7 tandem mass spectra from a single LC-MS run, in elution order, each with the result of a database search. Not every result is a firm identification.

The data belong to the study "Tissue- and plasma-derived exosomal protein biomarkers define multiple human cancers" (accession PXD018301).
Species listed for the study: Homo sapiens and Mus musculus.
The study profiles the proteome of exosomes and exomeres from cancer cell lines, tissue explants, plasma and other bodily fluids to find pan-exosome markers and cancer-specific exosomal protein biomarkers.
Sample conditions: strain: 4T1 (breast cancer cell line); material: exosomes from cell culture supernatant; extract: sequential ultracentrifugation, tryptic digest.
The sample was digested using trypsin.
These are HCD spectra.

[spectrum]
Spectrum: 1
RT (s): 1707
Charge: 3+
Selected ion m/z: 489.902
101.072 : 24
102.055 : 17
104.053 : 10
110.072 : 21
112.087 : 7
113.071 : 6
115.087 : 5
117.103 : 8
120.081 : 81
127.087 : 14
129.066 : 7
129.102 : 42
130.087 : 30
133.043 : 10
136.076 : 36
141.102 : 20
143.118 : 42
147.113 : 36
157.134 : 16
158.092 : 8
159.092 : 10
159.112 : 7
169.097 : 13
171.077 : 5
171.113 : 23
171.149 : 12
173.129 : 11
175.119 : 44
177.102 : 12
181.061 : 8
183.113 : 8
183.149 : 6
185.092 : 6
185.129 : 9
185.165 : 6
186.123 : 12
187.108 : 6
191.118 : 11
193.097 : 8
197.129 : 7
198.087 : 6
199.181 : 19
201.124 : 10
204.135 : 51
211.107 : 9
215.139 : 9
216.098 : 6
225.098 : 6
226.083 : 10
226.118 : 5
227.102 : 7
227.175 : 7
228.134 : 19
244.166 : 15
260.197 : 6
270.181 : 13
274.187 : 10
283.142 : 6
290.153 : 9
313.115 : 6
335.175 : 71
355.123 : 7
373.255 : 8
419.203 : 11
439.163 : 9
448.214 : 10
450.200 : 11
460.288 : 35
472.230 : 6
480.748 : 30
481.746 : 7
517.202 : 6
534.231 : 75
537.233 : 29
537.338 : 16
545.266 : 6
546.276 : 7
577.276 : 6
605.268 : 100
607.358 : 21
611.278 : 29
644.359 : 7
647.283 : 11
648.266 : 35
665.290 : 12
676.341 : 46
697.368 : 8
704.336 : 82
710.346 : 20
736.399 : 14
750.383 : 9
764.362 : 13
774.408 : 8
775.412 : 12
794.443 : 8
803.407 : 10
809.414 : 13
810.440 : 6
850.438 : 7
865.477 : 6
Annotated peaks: 101.072 = immonium Q | 104.053 = immonium M | 112.087 = immonium R-NH3 | 120.081 = immonium F | 129.102 = y1-H2O | 130.087 = y1-NH3 | 147.113 = y1 | 270.181 = internal-AVV | 335.175 = y2 | 419.203 = b3 | 450.200 = y3 | 517.202 = b4-NH3 | 534.231 = b4 | 537.233 = y4 | 577.276 = a5 | 605.268 = b5 | 647.283 = y5-H2O | 648.266 = y5-NH3 | 665.290 = y5 | 676.341 = a6 | 704.336 = b6 | 764.362 = y6 | 775.412 = a7 | 803.407 = b7
Possible sequences:
* RFDDAVVQSDM[Carbamidomethyl]K (70%)

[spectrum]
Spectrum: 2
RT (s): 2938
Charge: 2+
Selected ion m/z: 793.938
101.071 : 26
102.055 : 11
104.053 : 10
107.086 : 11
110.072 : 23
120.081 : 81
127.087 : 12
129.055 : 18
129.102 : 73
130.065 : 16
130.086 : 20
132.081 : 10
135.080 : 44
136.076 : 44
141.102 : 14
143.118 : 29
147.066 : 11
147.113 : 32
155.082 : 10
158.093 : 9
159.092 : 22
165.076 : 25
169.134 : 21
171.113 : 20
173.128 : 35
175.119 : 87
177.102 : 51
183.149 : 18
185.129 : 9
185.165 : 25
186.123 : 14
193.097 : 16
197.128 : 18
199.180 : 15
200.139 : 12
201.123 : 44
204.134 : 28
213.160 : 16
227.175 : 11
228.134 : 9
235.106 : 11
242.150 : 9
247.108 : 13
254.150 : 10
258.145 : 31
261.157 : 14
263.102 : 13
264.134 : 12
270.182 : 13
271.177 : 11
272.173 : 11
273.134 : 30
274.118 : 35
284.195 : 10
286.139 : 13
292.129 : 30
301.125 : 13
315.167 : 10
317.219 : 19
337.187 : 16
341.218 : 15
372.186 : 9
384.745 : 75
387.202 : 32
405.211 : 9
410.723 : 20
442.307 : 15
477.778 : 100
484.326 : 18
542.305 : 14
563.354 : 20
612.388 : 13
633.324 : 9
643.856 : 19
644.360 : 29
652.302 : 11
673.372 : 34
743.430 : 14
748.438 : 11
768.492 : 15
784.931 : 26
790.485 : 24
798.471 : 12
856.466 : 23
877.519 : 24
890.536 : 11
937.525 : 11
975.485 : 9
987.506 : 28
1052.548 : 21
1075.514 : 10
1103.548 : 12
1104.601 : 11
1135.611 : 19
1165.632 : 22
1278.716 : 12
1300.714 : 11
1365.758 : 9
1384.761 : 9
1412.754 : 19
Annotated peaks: 101.071 = immonium Q | 120.081 = immonium F | 158.093 = y1-NH3 | 175.119 = y1 | 177.102 = a1 | 264.134 = a2 | 271.177 = y2-NH3 | 274.118 = b2-H2O | 292.129 = b2 | 384.745 = y6++ | 387.202 = b3-H2O | 405.211 = b3 | 477.778 = y8++ | 484.326 = y4 | 612.388 = y5 | 633.324 = b5 | 784.931 = precursor-H2O++ | 937.525 = y8-NH3 | 975.485 = b8 | 1052.548 = y9-NH3 | 1103.548 = b9 | 1165.632 = y10-NH3 | 1278.716 = y11-NH3 | 1365.758 = y12-NH3 | 1384.761 = a12 | 1412.754 = b12
Possible sequences:
* [Carbamidomethyl]-FSILDADRQPVLR (70%)

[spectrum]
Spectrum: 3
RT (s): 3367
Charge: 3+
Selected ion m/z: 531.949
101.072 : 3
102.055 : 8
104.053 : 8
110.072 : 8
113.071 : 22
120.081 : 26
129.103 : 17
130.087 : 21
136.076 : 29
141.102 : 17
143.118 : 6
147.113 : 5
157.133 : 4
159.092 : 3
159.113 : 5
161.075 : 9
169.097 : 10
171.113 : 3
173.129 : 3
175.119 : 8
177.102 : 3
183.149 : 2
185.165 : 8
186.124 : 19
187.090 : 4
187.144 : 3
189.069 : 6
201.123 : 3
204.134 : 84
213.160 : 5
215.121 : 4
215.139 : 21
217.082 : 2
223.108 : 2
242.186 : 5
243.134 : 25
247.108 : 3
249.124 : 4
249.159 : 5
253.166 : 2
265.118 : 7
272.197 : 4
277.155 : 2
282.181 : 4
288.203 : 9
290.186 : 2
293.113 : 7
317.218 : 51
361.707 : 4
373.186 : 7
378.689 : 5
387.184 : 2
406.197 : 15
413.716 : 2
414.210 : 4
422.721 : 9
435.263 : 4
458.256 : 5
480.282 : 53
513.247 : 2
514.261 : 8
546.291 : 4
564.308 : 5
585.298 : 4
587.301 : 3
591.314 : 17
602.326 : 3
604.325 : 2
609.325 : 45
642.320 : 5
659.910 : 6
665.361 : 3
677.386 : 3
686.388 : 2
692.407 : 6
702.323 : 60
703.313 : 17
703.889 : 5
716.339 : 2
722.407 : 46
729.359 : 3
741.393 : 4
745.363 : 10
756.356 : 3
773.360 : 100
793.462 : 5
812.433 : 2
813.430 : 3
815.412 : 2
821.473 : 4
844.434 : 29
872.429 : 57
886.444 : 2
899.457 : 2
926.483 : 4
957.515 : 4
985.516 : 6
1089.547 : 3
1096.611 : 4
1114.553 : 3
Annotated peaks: none made
Possible sequences: unknown

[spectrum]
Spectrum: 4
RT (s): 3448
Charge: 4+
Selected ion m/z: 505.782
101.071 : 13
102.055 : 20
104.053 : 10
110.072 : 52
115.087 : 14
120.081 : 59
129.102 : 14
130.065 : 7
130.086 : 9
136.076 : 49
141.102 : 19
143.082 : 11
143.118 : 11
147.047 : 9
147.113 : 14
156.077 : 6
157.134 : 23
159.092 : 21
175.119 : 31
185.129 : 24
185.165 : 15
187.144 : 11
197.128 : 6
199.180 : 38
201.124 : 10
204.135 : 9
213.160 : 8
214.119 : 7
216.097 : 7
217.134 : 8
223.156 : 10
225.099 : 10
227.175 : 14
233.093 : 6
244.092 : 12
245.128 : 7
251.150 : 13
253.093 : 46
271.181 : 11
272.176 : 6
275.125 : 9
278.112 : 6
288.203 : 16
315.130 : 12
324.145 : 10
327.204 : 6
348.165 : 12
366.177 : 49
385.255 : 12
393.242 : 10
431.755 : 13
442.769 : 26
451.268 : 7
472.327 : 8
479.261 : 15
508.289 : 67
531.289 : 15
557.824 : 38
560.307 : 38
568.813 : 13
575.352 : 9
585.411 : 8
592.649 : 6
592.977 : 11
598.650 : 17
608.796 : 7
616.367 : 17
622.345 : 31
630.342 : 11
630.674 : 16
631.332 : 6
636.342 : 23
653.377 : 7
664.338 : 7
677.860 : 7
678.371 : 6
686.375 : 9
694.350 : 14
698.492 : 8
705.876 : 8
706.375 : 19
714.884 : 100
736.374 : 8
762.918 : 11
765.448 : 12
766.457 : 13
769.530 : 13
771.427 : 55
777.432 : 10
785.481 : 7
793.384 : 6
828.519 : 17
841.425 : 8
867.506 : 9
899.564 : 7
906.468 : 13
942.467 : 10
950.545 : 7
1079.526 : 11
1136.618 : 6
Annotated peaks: 101.071 = immonium Q | 102.055 = immonium E | 104.053 = immonium M | 110.072 = immonium H | 129.102 = y1-H2O | 130.086 = y1-NH3 | 147.113 = y1 | 199.180 = a2 | 227.175 = b2 | 315.130 = internal-GQE | 366.177 = internal-LDH | 442.769 = y7++ | 451.268 = a4 | 479.261 = b4 | 508.289 = y8++ | 557.824 = y9++ | 560.307 = y14+++ | 598.650 = y15+++ | 622.345 = y10++ | 636.342 = y16+++ | 677.860 = y11-NH3++ | 686.375 = y11++ | 705.876 = y12-H2O++ | 706.375 = y12-NH3++ | 714.884 = y12++ | 762.918 = y13-NH3++ | 771.427 = y13++ | 777.432 = b7 | 867.506 = y7-NH3 | 906.468 = b8
Possible sequences:
* ILDHLGQEVMT[Formyl]LERPLK (60%)

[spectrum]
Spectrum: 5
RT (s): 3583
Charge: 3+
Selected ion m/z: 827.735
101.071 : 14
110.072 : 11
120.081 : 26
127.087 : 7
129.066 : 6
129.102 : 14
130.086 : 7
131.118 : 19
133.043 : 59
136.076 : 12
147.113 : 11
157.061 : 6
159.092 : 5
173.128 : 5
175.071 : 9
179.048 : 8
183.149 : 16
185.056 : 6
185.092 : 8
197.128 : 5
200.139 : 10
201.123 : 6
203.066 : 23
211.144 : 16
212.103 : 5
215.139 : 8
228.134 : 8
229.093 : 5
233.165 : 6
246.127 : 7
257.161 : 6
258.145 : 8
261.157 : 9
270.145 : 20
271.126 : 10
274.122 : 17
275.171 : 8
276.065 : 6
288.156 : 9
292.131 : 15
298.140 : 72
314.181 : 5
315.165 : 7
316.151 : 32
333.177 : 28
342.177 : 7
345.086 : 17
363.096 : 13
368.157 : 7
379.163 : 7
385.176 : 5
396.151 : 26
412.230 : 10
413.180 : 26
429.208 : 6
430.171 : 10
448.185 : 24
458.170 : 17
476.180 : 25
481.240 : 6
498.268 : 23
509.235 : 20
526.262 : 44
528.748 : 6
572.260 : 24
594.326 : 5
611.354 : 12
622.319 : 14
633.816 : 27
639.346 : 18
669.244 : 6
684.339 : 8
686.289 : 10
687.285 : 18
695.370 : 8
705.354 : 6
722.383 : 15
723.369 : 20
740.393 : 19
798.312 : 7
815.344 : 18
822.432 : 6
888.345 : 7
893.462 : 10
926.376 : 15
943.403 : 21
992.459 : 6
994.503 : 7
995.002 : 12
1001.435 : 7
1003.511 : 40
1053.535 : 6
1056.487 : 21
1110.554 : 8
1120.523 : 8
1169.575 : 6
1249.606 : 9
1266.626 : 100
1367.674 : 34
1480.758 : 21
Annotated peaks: 101.071 = immonium Q | 110.072 = immonium H | 129.102 = y1-H2O | 130.086 = y1-NH3 | 133.043 = immonium C(cam) | 147.113 = y1 | 173.128 = internal-SL-CO | 175.071 = a2 | 183.149 = internal-PL-CO | 185.056 = b2-H2O | 185.092 = internal-PS | 197.128 = internal-LT-H2O | 200.139 = internal-NI-CO | 201.123 = internal-SL | 203.066 = b2 | 211.144 = internal-PL | 215.139 = internal-LT | 228.134 = internal-NI | 229.093 = internal-GGN | 246.127 = internal-LC[Carbamidomethyl]-CO | 257.161 = y2-H2O | 258.145 = y2-NH3 | 274.122 = internal-LC[Carbamidomethyl] | 275.171 = y2 | 276.065 = internal-DC[Carbamidomethyl] | 288.156 = a3 | 298.140 = b3-H2O | 316.151 = b3 | 342.177 = internal-GGNI | 412.230 = y3 | 413.180 = internal-PSGGN | 448.185 = a4 | 458.170 = b4-H2O | 476.180 = b4 | 526.262 = internal-PSGGNI | 528.748 = y8++ | 572.260 = y4 | 633.816 = y10++ | 684.339 = y11++ | 687.285 = y5 | 695.370 = internal-PLLQQD | 798.312 = y6-NH3 | 815.344 = y6 | 888.345 = b9 | 926.376 = y7-NH3 | 943.403 = y7 | 994.503 = y18-H2O++ | 995.002 = y18-NH3++ | 1001.435 = b10 | 1003.511 = y18++ | 1056.487 = y8 | 1169.575 = y9 | 1249.606 = y10-NH3 | 1266.626 = y10 | 1367.674 = y11 | 1480.758 = y12
Possible sequences:
* N[Deamidated]SLC[Carbamidomethyl]PSGGNILTPLLQQDC[Carbamidomethyl]HQK (98%)
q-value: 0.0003
Source protein: CD81 antigen (Cd81, P35762)
Organism: Mus musculus
Residues whose order the peaks leave open: N1-S2, P5-N9

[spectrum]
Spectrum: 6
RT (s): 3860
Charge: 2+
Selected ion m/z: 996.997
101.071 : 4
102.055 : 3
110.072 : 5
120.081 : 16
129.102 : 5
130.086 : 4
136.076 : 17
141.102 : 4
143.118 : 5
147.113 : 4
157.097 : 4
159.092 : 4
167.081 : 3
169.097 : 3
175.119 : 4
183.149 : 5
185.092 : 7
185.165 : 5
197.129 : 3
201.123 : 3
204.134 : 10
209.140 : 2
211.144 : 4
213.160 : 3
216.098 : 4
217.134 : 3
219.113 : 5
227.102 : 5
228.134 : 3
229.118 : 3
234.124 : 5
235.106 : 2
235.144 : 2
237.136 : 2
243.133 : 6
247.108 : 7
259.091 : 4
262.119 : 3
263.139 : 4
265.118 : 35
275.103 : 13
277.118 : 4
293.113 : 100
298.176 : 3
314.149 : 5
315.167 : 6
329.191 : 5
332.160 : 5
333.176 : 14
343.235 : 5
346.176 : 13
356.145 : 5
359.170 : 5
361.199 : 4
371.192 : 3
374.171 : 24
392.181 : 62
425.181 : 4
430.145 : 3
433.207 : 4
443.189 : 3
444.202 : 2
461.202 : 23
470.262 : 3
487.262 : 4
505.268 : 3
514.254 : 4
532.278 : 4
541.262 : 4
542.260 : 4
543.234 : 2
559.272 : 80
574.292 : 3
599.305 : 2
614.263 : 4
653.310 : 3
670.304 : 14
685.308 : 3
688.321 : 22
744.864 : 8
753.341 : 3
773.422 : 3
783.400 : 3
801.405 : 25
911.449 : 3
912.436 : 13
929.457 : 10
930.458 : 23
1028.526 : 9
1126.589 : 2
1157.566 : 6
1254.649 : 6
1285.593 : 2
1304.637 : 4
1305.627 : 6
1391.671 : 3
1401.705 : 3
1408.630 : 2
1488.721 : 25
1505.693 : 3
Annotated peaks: 101.071 = immonium Q | 102.055 = a1 | 120.081 = immonium F | 129.102 = y1-H2O | 130.086 = y1-NH3 | 136.076 = immonium Y | 147.113 = y1 | 157.097 = internal-PS-CO | 167.081 = internal-PS-H2O | 183.149 = internal-LP-CO | 185.092 = internal-PS | 185.165 = internal-VL-CO | 201.123 = internal-EV-CO | 211.144 = internal-LP | 213.160 = internal-VL | 227.102 = internal-EP | 228.134 = internal-VQ | 229.118 = internal-EV | 235.106 = internal-SF | 235.144 = internal-YV-CO | 243.133 = internal-LE | 263.139 = internal-YV | 265.118 = a2 | 275.103 = b2-H2O | 277.118 = internal-FE | 293.113 = b2 | 298.176 = internal-LPS | 314.149 = internal-PSF-H2O | 315.167 = y2-H2O | 332.160 = internal-PSF | 333.176 = y2 | 356.145 = internal-EPE | 371.192 = internal-QLE | 374.171 = b3-H2O | 392.181 = b3 | 461.202 = internal-PSFE | 470.262 = internal-EVQL | 505.268 = b4 | 541.262 = y4-H2O | 559.272 = y4 | 670.304 = y5-H2O | 688.321 = y5 | 744.864 = y12++ | 801.405 = y6 | 911.449 = y7-H2O | 912.436 = y7-NH3 | 929.457 = y7 | 1028.526 = y8 | 1157.566 = y9 | 1304.637 = y10 | 1391.671 = y11 | 1488.721 = y12
Possible sequences:
* EYVLPSFEVQLEPEE[Carbamidomethyl]K (75%)

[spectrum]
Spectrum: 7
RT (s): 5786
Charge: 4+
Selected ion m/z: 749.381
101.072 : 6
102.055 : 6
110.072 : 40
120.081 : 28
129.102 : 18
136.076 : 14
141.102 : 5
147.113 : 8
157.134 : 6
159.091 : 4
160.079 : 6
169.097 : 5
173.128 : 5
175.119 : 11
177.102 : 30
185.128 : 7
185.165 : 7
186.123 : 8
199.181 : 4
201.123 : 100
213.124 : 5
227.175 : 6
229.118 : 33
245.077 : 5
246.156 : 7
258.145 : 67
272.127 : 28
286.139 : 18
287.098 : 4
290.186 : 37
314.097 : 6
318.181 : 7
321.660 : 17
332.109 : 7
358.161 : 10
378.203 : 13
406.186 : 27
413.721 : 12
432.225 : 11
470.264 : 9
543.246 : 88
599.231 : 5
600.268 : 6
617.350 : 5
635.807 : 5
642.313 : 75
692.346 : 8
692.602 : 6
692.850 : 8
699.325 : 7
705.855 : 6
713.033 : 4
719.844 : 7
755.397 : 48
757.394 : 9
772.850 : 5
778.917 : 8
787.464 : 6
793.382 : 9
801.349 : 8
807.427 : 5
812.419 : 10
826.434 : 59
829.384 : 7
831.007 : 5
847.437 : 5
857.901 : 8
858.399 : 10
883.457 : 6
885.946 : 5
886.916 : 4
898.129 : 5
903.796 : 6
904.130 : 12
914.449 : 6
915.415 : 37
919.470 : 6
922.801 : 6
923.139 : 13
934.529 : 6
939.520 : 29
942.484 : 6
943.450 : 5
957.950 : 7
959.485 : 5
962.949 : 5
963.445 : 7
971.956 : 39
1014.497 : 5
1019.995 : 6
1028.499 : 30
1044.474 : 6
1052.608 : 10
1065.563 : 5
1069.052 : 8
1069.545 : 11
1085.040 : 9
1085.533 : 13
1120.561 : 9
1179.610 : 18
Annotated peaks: 102.055 = immonium E | 110.072 = immonium H | 120.081 = immonium F | 157.134 = internal-LA-CO | 175.119 = y1 | 185.128 = internal-LA | 186.123 = internal-KG | 199.181 = internal-LL-CO | 201.123 = a2 | 227.175 = internal-LL | 229.118 = b2 | 245.077 = internal-ED | 246.156 = y2 | 258.145 = internal-LSG | 272.127 = y4++ | 321.660 = y5++ | 358.161 = b3 | 378.203 = y6++ | 406.186 = y3 | 413.721 = y7++ | 470.264 = y8++ | 543.246 = y4 | 599.231 = b5-H2O | 642.313 = y5 | 713.033 = y19+++ | 719.844 = b13++ | 755.397 = y6 | 778.917 = y13++ | 793.382 = b14++ | 826.434 = y7 | 857.901 = b15++ | 858.399 = b15++ isotope | 915.415 = b16++ | 919.470 = y16++ | 922.801 = y24+++ | 923.139 = y24+++ isotope | 939.520 = y8 | 962.949 = b17-H2O++ | 963.445 = b17-NH3++ | 971.956 = b17++ | 1028.499 = b18++ | 1044.474 = b9 | 1052.608 = y9 | 1069.052 = y19++ | 1069.545 = y19++ isotope | 1085.040 = b19++ | 1085.533 = b19++ isotope | 1120.561 = b20++
Possible sequences:
* DIED[Carbamidomethyl]SIKGELSGHFEDLLLAIVHC[Carbamidomethyl]AR (40%)
* DIEDSIK[Carbamidomethyl]GELSGHFEDLLLAIVHC[Carbamidomethyl]AR (10%)
* [Carbamidomethyl]-DIEDSIKGELSGHFEDLLLAIVHC[Carbamidomethyl]AR (10%)
* DIE[Carbamidomethyl]DSIKGELSGHFEDLLLAIVHC[Carbamidomethyl]AR (5%)
The peaks do not settle the modification site.